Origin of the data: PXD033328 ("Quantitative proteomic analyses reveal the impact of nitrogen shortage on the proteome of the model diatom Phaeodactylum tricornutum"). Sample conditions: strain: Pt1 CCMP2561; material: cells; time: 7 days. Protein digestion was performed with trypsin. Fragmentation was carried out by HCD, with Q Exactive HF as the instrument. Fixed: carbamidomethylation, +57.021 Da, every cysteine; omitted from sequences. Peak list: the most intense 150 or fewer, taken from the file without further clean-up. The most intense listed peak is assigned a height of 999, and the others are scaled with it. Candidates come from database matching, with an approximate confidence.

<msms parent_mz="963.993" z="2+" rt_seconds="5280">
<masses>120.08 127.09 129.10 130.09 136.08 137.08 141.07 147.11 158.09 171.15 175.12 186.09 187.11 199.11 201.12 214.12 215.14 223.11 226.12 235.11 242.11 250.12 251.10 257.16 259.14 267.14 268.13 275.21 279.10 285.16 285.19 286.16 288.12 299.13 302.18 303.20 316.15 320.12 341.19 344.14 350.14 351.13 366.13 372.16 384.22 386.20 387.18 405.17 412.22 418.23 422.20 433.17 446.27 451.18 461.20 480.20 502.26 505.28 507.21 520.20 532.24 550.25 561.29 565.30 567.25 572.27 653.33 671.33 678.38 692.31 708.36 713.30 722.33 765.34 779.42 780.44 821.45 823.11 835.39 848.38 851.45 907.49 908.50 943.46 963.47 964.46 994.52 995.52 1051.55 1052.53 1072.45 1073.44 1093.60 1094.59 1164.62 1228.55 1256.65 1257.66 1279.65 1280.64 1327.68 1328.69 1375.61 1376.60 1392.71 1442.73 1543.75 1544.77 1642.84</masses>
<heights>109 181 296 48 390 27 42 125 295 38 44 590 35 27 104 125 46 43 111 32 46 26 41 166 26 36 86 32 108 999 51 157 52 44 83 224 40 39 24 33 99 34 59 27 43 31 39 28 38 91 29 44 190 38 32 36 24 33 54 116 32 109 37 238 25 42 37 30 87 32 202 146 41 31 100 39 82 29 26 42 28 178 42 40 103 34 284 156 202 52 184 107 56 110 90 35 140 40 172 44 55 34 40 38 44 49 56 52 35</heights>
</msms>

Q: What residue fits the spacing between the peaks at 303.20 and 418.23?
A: It works out to 115.03, which fits aspartate (D) (residue mass 115.03).

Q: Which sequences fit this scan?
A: NAVVTDAYVSGATIFDGVK, very high, 99%

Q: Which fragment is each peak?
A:
120.08	immonium F
129.10	y1-H2O+
130.09	y1-NH3+
136.08	immonium Y
137.08	immonium Y 13C
147.11	y1+
158.09	a2+
186.09	b2+
187.11	internal-VS
201.12	internal-VT
215.14	internal-TI
235.11	internal-AY
257.16	a3+
267.14	b3-H2O+
268.13	b3-NH3+
285.16	b3+
285.19	y3-H2O+
286.16	b3+ 13C
288.12	internal-TDA
303.20	y3+
316.15	internal-VTD
320.12	internal-FDG
350.14	internal-DAY
384.22	b4+
387.18	internal-VTDA
418.23	y4+
451.18	internal-TDAY
565.30	y5+
653.33	b7-H2O+
671.33	b7+
678.38	y6+
779.42	y7+
907.49	y9+
994.52	y10+
995.52	y10+ 13C
1093.60	y11+
1256.65	y12+
1257.66	y12+ 13C
1327.68	y13+
1328.69	y13+ 13C
1442.73	y14+
1543.75	y15+
1544.77	y15+ 13C
1642.84	y16+

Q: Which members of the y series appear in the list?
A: y1, y3, y4, y5, y6, y7, y9, y10, y11, y12, y13, y14, y15 and y16.

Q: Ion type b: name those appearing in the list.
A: b2, b3, b4 and b7.

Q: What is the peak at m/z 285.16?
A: The peak at m/z 285.16 belongs to b3+, i.e. the first 3 residues (NAV), charge 1+.

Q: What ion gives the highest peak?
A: The ion b3+ gives the peak at m/z 285.16; it corresponds to the first 3 residues (NAV), charge 1+.